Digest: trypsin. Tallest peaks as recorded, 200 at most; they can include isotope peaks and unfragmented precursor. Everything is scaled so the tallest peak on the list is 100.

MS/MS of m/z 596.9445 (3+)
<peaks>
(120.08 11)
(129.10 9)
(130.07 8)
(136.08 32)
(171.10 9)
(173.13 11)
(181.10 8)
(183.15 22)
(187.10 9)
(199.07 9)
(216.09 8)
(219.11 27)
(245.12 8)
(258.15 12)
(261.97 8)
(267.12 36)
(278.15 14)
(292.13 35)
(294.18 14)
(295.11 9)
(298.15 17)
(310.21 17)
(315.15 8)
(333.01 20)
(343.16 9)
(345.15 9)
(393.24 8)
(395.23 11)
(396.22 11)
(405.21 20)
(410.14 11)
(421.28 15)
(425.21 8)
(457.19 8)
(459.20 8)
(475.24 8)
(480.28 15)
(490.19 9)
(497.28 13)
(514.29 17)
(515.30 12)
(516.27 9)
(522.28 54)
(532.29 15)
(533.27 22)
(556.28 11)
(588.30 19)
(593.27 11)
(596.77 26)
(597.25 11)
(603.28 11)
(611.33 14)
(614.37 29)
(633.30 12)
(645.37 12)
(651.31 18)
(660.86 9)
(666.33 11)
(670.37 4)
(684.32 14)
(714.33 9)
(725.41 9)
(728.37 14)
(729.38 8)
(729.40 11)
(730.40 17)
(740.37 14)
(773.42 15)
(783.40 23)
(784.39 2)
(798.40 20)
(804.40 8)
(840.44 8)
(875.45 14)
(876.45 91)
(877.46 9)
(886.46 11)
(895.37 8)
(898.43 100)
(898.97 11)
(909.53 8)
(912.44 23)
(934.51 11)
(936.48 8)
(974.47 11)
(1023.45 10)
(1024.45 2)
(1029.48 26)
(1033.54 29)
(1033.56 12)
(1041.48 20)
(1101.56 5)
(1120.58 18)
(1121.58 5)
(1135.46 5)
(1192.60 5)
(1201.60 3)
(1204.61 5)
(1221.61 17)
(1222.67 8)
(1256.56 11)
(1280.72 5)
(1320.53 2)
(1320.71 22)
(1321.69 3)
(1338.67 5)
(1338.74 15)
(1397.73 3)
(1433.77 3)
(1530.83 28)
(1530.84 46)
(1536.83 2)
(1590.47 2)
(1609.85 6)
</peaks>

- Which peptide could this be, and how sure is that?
  #1 YQLQSQENFEPFMK (0.99)

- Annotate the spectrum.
  522.28 y4, 292.13 b2, 136.08 Imm-Y, 912.44 y7, 533.27 b4, 1041.48 y8, 798.40 y6, 405.21 b3, 651.31 y5, 684.32 y11-17(2+), 740.37 y12-18(2+), 278.15 y2, 633.30 y5-18, 603.28 b5-17, 1256.56 y10, 1023.45 y8-18, 345.15 int. SQE, 425.21 y3, 804.40 y13-18(2+), 895.37 y7-17, 1024.45 y8-18 M+1

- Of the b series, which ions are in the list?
  b2, b3 and b4.

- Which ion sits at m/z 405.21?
  The m/z 405.21 peak is b3, meaning the first 3 residues (YQL), charge 1+.